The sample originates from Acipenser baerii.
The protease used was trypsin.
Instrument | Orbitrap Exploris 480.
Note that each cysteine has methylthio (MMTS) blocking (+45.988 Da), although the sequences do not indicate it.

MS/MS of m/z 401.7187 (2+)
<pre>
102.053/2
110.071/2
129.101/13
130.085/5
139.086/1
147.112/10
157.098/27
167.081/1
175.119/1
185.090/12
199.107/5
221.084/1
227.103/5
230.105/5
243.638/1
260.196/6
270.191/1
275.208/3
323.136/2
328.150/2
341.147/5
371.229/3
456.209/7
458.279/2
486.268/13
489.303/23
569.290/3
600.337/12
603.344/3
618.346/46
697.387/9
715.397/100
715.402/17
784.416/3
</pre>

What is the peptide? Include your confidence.
  SPETQIK: 0.99

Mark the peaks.
129.101 → y(1)-H2O
130.085 → y(1)-NH3
147.112 → y(1)
157.098 → a(2)
167.081 → b(2)-H2O
185.090 → b(2)
199.107 → int(PE-CO)
227.103 → int(PE)
260.196 → y(2)
328.150 → int(PET)
371.229 → y(3)-NH3
456.209 → int(PETQ)
489.303 → y(4)
569.290 → int(PETQI)
600.337 → y(5)-H2O
618.346 → y(5)
697.387 → y(6)-H2O
715.397 → y(6)